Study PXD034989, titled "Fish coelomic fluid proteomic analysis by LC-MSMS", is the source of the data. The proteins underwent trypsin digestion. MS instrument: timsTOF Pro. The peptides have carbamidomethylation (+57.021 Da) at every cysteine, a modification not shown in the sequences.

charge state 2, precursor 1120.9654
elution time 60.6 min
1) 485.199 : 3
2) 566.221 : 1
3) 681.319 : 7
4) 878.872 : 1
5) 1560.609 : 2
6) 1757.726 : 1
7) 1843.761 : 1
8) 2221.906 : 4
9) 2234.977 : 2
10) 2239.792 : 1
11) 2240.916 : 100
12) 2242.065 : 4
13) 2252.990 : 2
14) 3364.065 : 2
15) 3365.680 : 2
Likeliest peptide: NPDASPVPWCYTTDADM(+15.99)ER (confidence 0.60); or something else (confidence 0.40)
Observed mass: 2239.916 Da
Fragment matches: prec = 2240.916, b7 = 681.319, b5 = 485.199, y12 = 1560.609, y15 = 1843.761, y4 = 566.221, y14++ = 878.872